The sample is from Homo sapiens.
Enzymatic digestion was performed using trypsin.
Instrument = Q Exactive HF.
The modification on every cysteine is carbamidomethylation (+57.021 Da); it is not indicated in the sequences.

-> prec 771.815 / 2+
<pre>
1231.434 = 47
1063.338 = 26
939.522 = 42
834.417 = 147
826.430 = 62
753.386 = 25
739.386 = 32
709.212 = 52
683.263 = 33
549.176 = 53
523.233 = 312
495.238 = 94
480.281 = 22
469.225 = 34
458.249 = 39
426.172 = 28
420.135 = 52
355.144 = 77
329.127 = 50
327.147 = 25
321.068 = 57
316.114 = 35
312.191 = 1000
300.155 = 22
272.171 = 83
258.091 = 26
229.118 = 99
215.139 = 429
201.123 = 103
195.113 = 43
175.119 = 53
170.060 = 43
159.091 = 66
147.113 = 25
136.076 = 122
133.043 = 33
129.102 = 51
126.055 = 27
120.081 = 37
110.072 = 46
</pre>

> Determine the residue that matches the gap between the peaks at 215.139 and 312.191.
The spacing comes out at 97.052. That corresponds to proline (P), residue mass 97.053.

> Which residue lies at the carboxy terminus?
Valine [V].

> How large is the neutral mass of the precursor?
1541.615 Da, obtained as 2 × (m/z − 1.00728).

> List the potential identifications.
CCVECPPCPAPPV [0.99]

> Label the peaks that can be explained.
133.043 a1, 195.113 PP internal, 201.123 VE-CO internal, 215.139 y2, 229.118 VE internal, 258.091 CP internal, 312.191 y3, 321.068 b2, 329.127 CPA internal, 355.144 CPP internal, 420.135 b3, 480.281 y5, 523.233 PPCPA internal, 549.176 b4, 709.212 b5, 834.417 y8, 1063.338 b8, 1231.434 b10

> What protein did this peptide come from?
Immunoglobulin heavy constant gamma 2 (IGHG2, P01859), residues 102 to 114.

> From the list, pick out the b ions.
b2, b3, b4, b5, b8 and b10.

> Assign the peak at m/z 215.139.
The identity of the m/z 215.139 peak is y2: the last 2 residues (PV), charge 1+.

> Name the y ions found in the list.
y2, y3, y5 and y8.